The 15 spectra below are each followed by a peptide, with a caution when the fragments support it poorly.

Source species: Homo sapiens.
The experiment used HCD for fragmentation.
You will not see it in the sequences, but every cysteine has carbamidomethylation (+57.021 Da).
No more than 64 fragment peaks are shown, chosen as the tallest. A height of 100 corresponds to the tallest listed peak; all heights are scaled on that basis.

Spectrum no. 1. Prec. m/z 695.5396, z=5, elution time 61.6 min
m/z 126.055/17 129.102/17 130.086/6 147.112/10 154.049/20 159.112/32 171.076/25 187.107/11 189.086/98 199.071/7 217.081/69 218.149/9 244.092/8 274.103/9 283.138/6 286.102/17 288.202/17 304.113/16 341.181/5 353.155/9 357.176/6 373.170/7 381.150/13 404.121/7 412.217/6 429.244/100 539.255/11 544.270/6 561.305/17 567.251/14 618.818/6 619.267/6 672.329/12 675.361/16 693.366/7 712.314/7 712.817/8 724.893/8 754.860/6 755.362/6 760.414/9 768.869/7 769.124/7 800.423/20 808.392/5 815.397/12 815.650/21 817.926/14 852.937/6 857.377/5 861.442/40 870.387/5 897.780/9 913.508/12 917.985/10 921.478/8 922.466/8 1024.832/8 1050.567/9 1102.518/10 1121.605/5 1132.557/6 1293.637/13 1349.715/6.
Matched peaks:
129.102,y1-H2O+
130.086,y1-NH3+
147.112,y1+
159.112,SV-CO internal
187.107,SV internal
189.086,a2+
199.071,b2-H2O+
217.081,b2+
218.149,y2+
244.092,DQ internal
274.103,SDA internal
283.138,PNA internal
286.102,b3-H2O+
304.113,b3+
341.181,PDK internal
357.176,DQI internal
373.170,ESVG internal
381.150,GEGH internal
404.121,CDQ internal
412.217,y4-NH3+
429.244,y4+
544.270,y5+
561.305,y10++
618.818,y11++
672.329,y6+
675.361,y12++
724.893,y13++
760.414,y14++
800.423,y7+
817.926,y15++
861.442,y16++
897.780,y24+++
913.508,y8+
917.985,y17++
1050.567,y9+
1121.605,y10+
1349.715,y12+
Candidate: SESVGEGHPDKICDQISDAVLDAHLKQDPNAK
P(correct): 0.99

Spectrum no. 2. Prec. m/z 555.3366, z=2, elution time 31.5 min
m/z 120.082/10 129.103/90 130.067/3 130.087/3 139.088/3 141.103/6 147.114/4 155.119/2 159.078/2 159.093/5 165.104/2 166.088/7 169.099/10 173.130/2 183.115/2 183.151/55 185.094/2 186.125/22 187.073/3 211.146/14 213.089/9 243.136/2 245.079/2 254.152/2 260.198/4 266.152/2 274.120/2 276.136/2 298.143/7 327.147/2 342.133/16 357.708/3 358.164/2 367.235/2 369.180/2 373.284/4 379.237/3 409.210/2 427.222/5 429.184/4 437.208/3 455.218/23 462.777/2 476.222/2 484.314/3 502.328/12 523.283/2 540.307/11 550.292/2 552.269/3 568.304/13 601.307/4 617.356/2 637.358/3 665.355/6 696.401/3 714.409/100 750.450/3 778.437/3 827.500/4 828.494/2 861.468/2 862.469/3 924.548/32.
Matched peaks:
129.103,y1-H2O+
130.087,y1-NH3+
147.114,y1+
169.099,b2-NH3+
186.125,b2+
260.198,y2+
266.152,b3-NH3+
342.133,PDQ[Deamidated] internal
357.708,y6++
358.164,DQ[Deamidated]L internal
373.284,y3+
379.237,b4-NH3+
455.218,IPDQ[Deamidated] internal
462.777,y8++
484.314,y4-H2O+
502.328,y4+
552.269,PIPDQ[Deamidated] internal
568.304,PDQ[Deamidated]LL internal
617.356,y5+
665.355,PIPDQ[Deamidated]L internal
696.401,y6-H2O+
714.409,y6+
827.500,y7+
924.548,y8+
Candidate: GKPIPDQ[Deamidated]LLK
P(correct): 0.99

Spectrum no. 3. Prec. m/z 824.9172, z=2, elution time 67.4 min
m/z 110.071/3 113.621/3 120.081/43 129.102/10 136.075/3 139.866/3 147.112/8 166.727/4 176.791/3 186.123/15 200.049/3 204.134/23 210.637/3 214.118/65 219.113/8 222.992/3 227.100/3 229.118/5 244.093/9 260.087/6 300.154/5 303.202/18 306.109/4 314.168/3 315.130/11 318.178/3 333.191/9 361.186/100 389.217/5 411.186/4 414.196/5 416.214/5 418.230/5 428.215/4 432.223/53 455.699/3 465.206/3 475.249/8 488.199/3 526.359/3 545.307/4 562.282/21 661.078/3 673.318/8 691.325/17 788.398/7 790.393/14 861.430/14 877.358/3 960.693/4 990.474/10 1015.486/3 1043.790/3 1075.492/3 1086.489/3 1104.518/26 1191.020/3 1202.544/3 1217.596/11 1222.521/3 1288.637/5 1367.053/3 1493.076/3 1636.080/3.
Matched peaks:
120.081,imm. F
129.102,y1-H2O+
147.112,y1+
186.123,a2+
204.134,y2+
214.118,b2+
219.113,FA internal
229.118,VE internal
244.093,NE internal
260.087,SGD internal
300.154,EAV internal
303.202,y3+
315.130,NEA internal
333.191,a3+
361.186,b3+
414.196,NEAV internal
418.230,y4+
428.215,AINE internal
432.223,b4+
475.249,y5+
545.307,b5+
562.282,y6+
673.318,y7-H2O+
691.325,y7+
788.398,b7+
790.393,y8+
861.430,y9+
990.474,y10+
1104.518,y11+
1217.596,y12+
1288.637,y13+
Candidate: [Carbamyl]-GIFAINEAVESGDVGK
P(correct): 0.99

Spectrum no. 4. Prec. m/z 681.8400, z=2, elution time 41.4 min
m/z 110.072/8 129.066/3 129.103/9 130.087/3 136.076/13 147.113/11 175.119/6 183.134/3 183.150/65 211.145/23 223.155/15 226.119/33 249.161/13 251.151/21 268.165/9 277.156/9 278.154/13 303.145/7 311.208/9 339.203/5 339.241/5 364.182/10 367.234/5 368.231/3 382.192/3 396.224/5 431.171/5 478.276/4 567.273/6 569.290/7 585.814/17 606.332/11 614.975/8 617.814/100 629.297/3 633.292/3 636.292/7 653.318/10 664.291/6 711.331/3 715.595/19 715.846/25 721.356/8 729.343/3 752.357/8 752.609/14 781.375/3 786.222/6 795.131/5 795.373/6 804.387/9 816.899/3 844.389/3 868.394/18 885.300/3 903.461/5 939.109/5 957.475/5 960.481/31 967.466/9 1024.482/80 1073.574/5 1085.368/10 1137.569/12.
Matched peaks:
129.066,b2+
129.103,y1-H2O+
130.087,y1-NH3+
147.113,y1+
183.150,PI-CO internal
211.145,PI internal
226.119,b3+
268.165,PIG internal
278.154,y2+
311.208,a4+
339.203,b4+
367.234,PIGV internal
368.231,a5+
396.224,b5+
478.276,y4+
569.290,y10++
585.814,y11-CH4SO++
606.332,y5+
617.814,y11++
629.297,PIGVM[Oxidation]D internal
721.356,y6+
868.394,y7+
903.461,y8-CH4SO+
960.481,y9-CH4SO+
967.466,y8+
1024.482,y9+
1073.574,y10-CH4SO+
1137.569,y10+
Candidate: GAPIGVM[Oxidation]DQSLMK
P(correct): 0.99

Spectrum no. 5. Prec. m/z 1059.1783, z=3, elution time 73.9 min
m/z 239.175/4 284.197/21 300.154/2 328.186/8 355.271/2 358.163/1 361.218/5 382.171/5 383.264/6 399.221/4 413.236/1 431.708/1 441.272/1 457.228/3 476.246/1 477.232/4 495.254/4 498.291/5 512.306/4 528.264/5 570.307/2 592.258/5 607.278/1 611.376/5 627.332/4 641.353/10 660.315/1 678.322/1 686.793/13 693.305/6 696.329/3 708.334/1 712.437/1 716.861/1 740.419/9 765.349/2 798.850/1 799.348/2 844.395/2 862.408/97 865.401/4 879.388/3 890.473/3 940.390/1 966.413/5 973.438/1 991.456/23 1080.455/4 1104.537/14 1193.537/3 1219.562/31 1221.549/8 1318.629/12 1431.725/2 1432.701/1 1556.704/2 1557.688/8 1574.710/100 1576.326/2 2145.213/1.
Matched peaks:
284.197,ALV internal
328.186,LVD internal
358.163,DLE internal
361.218,y3+
399.221,ALVD internal
431.708,y8++
441.272,LVDL internal
457.228,VDLE internal
476.246,y4+
708.334,y6+
765.349,y7+
844.395,y8-H2O+
862.408,y8+
973.438,y9-H2O+
991.456,y9+
1104.537,y10+
1219.562,y11+
1318.629,y12+
1431.725,y13+
Candidate: YYNESSSQKYVPRAALVDLEPGTMDSVR
P(correct): 0.90

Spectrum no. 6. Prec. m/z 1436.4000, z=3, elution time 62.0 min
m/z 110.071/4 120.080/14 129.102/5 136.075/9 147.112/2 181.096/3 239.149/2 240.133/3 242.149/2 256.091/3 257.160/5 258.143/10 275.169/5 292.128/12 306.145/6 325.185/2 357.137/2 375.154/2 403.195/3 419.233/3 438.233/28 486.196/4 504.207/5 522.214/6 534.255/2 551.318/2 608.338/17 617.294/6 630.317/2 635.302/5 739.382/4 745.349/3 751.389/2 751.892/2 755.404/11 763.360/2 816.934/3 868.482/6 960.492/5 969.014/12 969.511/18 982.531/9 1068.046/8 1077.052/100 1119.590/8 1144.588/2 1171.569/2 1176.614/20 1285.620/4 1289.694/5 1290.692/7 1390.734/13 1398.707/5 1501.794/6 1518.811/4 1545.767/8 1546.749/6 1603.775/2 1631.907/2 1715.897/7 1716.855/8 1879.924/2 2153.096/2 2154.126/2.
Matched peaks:
110.071,imm. H
120.080,imm. F
129.102,y1-H2O+
136.075,imm. Y
147.112,y1+
242.149,LQ internal
257.160,y2-H2O+
258.143,y2-NH3+
275.169,y2+
292.128,YQ internal
306.145,TGF internal
403.195,b7-H2O++
438.233,y3+
551.318,y4+
608.338,y5+
751.389,y13-NH3++
751.892,y13-NH3++ 13C
755.404,y6+
868.482,y7+
960.492,y17-NH3++
969.014,y17++
969.511,y17++ 13C
982.531,y8+
1068.046,y19-H2O++
1077.052,y19++
1119.590,y9+
1176.614,y10+
1289.694,y11+
1290.692,y11+ 13C
1390.734,y12+
1518.811,y13+
2153.096,y19+
Candidate: NKSPMQHWRNSSLLRYRTDTGFLQTLGHNLFGIYQK
P(correct): 0.90

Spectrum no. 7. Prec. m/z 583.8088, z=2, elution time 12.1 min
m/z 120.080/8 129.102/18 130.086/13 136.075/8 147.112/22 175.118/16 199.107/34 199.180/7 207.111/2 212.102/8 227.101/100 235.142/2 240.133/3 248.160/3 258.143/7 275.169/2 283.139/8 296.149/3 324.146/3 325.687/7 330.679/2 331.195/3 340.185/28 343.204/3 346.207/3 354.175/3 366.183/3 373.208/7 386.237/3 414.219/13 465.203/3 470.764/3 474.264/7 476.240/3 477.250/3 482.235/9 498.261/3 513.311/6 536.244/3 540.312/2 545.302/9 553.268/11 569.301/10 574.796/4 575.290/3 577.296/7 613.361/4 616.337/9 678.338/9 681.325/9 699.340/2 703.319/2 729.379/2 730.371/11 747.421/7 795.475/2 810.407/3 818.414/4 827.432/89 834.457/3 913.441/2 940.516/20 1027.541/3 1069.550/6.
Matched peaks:
129.102,y1-H2O+
130.086,y1-NH3+
147.112,y1+
199.107,a2+
212.102,PN internal
227.101,b2+
258.143,y2-NH3+
275.169,y2+
283.139,PNA internal
340.185,b3+
346.207,y3+
354.175,PNAA internal
414.219,y8++
470.764,y9++
474.264,y4+
482.235,PNAAQ internal
545.302,y5+
553.268,PNAAQA internal
575.290,p-NH3++
616.337,y6+
810.407,y8-NH3+
827.432,y8+
940.516,y9+
1069.550,y10+
Candidate: PELPNAAQAQK
P(correct): 0.99

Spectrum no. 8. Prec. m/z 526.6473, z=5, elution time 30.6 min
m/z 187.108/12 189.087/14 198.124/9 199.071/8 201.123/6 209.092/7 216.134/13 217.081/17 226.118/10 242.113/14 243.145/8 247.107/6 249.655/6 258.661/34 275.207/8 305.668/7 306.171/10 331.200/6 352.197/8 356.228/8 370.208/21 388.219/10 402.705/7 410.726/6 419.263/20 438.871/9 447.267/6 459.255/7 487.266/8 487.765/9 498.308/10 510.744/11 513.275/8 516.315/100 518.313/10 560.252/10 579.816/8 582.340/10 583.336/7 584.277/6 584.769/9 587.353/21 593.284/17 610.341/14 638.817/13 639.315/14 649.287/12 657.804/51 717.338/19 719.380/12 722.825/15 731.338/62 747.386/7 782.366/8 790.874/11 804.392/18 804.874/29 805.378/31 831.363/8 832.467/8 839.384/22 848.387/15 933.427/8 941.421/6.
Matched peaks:
189.087,SE-CO internal
198.124,SK-H2O internal
199.071,SE-H2O internal
216.134,SK internal
217.081,SE internal
226.118,b2-NH3+
242.113,PGS internal
243.145,b2+
249.655,y5-H2O++
258.661,y5++
275.207,y2+
356.228,b3+
370.208,PGSK internal
402.705,y8++
419.263,y4+
438.871,b10+++
498.308,y5-H2O+
510.744,y10++
516.315,y5+
584.277,y11++
584.769,b9-NH3++
587.353,y6+
593.284,b9++
649.287,b10-NH3++
657.804,b10++
722.825,b11-NH3++
731.338,b11++
747.386,y7+
804.874,b12++
805.378,b12++ 13C
839.384,b13-H2O++
848.387,b13++
941.421,b15++
Candidate: NKINHCRFDEFFSEGCAPGSKK with an M+1 precursor
P(correct): 0.90

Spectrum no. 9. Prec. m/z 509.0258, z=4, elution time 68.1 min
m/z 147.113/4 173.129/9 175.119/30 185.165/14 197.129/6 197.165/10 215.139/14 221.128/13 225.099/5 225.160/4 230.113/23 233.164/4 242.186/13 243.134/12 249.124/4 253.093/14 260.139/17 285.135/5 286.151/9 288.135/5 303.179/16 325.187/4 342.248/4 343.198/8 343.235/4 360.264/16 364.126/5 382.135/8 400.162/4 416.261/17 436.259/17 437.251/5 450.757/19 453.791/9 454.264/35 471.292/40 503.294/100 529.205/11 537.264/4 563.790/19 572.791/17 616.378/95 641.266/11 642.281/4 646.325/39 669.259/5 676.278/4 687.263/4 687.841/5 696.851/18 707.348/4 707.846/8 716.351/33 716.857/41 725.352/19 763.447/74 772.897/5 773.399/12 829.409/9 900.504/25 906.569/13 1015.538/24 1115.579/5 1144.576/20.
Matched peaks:
175.119,y1+
197.129,LT-H2O internal
215.139,LT internal
221.128,TF-CO internal
225.099,DH-CO internal
225.160,b2-NH3+
230.113,TQ internal
242.186,b2+
249.124,TF internal
253.093,DH internal
285.135,HF internal
286.151,y2-NH3+
303.179,y2+
325.187,LTQ-H2O internal
343.198,LTQ internal
343.235,b3+
364.126,EDH-H2O internal
382.135,EDH internal
400.162,DHF internal
416.261,y3+
436.259,b8-H2O++
450.757,y7++
454.264,b4-NH3+
471.292,b4+
503.294,y4+
529.205,FEDH internal
563.790,y9-H2O++
572.791,y9++
616.378,y5+
646.325,y10++
687.841,y11-H2O++
696.851,y11++
716.351,y12-H2O++
716.857,y12-H2O++ 13C
763.447,y6+
772.897,y13-H2O++
900.504,y7+
1015.538,y8+
1115.579,b10-H2O+
1144.576,y9+
Candidate: KLTQLGTFEDHFLSLQR
P(correct): 0.99

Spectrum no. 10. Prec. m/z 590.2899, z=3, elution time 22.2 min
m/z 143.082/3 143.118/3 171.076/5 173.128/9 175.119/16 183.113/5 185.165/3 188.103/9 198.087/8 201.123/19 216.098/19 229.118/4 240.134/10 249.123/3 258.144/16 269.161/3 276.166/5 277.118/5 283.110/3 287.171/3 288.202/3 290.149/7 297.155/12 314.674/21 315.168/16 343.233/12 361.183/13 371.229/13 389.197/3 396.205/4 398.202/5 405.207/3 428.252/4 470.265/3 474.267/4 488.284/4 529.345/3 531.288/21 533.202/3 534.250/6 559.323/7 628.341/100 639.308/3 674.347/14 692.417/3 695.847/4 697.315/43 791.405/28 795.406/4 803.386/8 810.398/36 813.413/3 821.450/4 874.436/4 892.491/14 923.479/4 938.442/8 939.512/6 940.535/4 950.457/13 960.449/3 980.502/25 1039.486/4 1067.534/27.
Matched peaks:
173.128,TV-CO internal
175.119,y1+
183.113,TV-H2O internal
188.103,a2+
198.087,b2-H2O+
201.123,TV internal
216.098,b2+
240.134,LSG-H2O internal
258.144,LSG internal
287.171,a3+
290.149,y2+
297.155,b3-H2O+
314.674,y6++
315.168,b3+
361.183,y3+
396.205,y7++
428.252,b4+
474.267,y4+
531.288,y5+
628.341,y6+
791.405,y7+
813.413,b9-H2O+
874.436,y8-CH4SO+
938.442,y8+
960.449,b10-H2O+
1039.486,y9+
Candidate: NTVLSGGTTM[Oxidation]YPGIADR
P(correct): 0.99

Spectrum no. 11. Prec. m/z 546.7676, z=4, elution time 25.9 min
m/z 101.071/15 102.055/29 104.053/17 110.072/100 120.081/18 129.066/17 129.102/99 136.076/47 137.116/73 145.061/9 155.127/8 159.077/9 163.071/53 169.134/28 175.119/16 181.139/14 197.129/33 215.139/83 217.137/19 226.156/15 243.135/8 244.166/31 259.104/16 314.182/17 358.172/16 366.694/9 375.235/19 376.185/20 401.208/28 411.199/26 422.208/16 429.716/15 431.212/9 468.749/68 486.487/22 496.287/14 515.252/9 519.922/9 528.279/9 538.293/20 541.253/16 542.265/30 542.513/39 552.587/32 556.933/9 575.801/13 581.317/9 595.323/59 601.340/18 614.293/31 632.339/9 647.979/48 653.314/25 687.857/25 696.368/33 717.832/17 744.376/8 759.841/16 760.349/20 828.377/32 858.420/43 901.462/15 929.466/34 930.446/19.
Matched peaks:
101.071,imm. Q
102.055,a1+
110.072,imm. H
136.076,imm. Y
159.077,TG internal
175.119,y1+
215.139,a2+
243.135,b2+
366.694,y6++
375.235,y3+
401.208,b4+
422.208,y7-H2O++
431.212,y7++
538.293,y4+
542.265,p-H2O++++
542.513,p-NH3++++
552.587,y13+++
595.323,y5+
614.293,y15+++
647.979,y16+++
653.314,b11-H2O++
717.832,b12-H2O++
759.841,y12++
760.349,y12++ 13C
828.377,y13++
Candidate: EITGKHEERQDEHGYISR
P(correct): 0.99

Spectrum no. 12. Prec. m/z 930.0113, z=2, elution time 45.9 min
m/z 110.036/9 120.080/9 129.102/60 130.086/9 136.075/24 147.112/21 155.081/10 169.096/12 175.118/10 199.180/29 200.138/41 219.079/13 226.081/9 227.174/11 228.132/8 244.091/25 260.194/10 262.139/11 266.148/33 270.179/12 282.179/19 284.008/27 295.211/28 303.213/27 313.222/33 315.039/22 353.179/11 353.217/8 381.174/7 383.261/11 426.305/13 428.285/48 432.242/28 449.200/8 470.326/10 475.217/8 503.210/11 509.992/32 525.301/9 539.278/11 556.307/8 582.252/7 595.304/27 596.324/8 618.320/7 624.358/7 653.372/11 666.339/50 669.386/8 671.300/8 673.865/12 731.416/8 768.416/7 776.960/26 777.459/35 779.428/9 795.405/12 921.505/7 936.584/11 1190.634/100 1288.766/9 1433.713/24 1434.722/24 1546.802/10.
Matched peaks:
129.102,y1-H2O+
130.086,y1-NH3+
136.075,imm. Y
147.112,y1+
262.139,y2+
432.242,y4+
449.200,YGLD internal
525.301,PTAAAI internal
595.304,y5+
666.339,y6+
779.428,y7+
921.505,y9+
1190.634,y12+
1433.713,y14+
1434.722,y14+ 13C
1546.802,y15+
Candidate: [Carbamyl]-RIINEPTAAAIAYGLDK
P(correct): 0.90

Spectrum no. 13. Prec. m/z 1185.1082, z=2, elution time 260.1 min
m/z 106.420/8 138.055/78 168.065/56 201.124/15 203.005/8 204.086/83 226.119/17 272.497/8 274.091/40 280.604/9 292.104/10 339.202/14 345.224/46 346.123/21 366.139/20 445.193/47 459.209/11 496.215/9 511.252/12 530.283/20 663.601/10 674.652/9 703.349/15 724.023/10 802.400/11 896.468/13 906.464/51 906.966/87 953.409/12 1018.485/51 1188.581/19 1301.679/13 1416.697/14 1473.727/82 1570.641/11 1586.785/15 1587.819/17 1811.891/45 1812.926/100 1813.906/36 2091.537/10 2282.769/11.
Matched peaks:
201.124,b2+
339.202,LPQ internal
345.224,y3+
346.123,TED internal
445.193,b4+
459.209,TEDL internal
511.252,PQLGD internal
703.349,y6+
896.468,b8+
906.464,y17++
906.966,y17++ 13C
1018.485,y9+
1188.581,y11+
1301.679,y12+
1416.697,y13+
1473.727,y14+
Candidate: VTEDLPQLGDLAVSEVGWDGLR
P(correct): 0.90

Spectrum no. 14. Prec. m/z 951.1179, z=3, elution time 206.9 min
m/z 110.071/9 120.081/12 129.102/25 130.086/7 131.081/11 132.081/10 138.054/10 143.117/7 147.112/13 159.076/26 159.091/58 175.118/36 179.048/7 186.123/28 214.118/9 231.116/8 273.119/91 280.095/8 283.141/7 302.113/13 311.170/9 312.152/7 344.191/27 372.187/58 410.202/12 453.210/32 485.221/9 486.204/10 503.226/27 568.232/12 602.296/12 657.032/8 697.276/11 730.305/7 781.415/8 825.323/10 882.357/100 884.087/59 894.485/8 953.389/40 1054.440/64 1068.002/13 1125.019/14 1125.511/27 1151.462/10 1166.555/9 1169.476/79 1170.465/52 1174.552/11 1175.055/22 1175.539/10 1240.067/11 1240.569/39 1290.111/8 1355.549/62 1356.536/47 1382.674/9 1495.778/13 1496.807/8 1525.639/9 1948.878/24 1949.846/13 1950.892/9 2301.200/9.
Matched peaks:
131.081,a2+
159.076,b2+
159.091,imm. W
175.118,y1+
186.123,GK internal
214.118,NV internal
231.116,VM internal
273.119,b3+
302.113,WD internal
312.152,PVN[Deamidated] internal
344.191,a4+
372.187,b4+
453.210,y3+
485.221,b5-H2O+
486.204,b5-NH3+
503.226,b5+
568.232,y4+
602.296,b6+
697.276,y5+
825.323,y6+
882.357,y7+
953.389,y8+
1054.440,y9+
1068.002,y19++
1125.511,y20++
1151.462,y10-H2O+
1166.555,y21-NH3++
1169.476,y10+
1175.055,y21++
1240.569,y22++
1290.111,y23++
1355.549,y11+
1525.639,y13+
Candidate: SANVMVDGKPVN[Deamidated]LGLWDTAGQEDYDR
P(correct): 0.65
Not ruled out: SANVMVDGKPVNLGLWDTAGQEDYDR with an M+1 precursor (0.25)
The 1 Da shift has two readings: isotope or deamidation.

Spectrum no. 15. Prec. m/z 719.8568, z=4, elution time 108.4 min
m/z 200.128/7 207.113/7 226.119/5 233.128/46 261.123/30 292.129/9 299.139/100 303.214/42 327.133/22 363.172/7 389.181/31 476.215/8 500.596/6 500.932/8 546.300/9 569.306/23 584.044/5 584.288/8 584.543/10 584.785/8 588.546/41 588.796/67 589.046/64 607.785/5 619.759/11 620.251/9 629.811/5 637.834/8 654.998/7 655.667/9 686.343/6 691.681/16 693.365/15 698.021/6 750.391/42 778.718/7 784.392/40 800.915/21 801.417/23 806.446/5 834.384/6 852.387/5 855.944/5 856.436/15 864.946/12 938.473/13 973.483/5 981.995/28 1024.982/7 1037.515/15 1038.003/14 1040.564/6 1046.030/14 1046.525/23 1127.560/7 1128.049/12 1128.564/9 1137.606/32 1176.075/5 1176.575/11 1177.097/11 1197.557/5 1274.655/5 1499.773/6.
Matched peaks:
303.214,y2+
363.172,b2+
389.181,PYQ internal
476.215,PYQS internal
500.596,y12+++
500.932,y12+++ 13C
546.300,y4+
569.306,y9++
588.546,y19++++
588.796,y19++++ 13C
589.046,y19++++ 13C2
637.834,y10++
654.998,y16+++
693.365,y5+
750.391,y12++
784.392,y19+++
800.915,y13++
801.417,y13++ 13C
806.446,y6+
855.944,y14-H2O++
856.436,y14-NH3++
864.946,y14++
938.473,y15++
973.483,y16-NH3++
981.995,y16++
1037.515,y17-NH3++
1040.564,y8+
1046.030,y17++
1046.525,y17++ 13C
1127.560,y18++
1137.606,y9+
1176.075,y19++
1176.575,y19++ 13C
1274.655,y10+
1499.773,y12+
Candidate: [Carbamyl]-RYYPYQSFQTPQHPSFLFQDKR
P(correct): 0.90